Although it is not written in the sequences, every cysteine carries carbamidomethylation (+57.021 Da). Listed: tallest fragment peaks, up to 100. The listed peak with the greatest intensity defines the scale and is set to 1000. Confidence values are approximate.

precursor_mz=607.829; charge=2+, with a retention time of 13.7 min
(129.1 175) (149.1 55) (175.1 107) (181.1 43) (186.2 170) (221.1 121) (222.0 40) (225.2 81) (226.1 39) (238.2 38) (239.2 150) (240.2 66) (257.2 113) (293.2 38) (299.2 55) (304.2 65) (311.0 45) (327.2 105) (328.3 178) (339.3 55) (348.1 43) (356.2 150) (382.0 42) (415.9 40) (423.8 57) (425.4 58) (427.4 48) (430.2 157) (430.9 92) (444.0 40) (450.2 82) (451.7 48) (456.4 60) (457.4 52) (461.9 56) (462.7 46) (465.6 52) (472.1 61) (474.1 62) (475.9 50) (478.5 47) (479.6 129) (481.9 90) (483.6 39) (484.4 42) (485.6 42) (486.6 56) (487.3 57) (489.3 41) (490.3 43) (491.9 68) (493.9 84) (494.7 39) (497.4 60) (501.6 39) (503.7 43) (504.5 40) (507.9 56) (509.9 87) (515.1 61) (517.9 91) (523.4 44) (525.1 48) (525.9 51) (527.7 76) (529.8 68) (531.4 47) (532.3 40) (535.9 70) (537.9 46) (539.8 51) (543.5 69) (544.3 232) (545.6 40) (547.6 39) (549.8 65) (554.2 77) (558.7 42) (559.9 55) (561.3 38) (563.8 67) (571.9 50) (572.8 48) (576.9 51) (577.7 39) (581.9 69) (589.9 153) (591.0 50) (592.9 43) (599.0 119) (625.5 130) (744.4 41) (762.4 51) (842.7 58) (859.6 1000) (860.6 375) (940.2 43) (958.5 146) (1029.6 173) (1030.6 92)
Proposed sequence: GKAVPSKNEER
Chance of being right: 0.99
Modifications: none | Formula: C50H87N17O18 | Monoisotopic mass: 1213.6415 Da | Bonds covered: 6 of 10 | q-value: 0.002
What each peak is: 175.1 y1, 186.2 b2, 239.2 b3-H2O, 257.2 b3, 304.2 y2, 328.3 a4, 339.3 b4-NH3, 356.2 b4, 430.2 y7 2+, 523.4 b6-NH3, 599.0 prec-H2O 2+, 744.4 y6-H2O, 762.4 y6, 859.6 y7, 860.6 y7 13C, 958.5 y8, 1029.6 y9, 1030.6 y9 13C

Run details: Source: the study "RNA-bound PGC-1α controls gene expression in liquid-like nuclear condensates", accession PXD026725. The biological source of the sample is Mus musculus. The study asks how the C-terminal domain of the transcriptional coactivator PGC-1α binds RNA and assembles protein complexes in muscle cells. Recombinant His-tagged PGC-1α CTD was used to pull down interacting proteins from C2C12 myotube nuclear extracts, with or without RNase treatment, against no-bait controls; TMT proteomics was also performed. Digest: trypsin. MS2 resolution: low (0.5 m/z tolerance).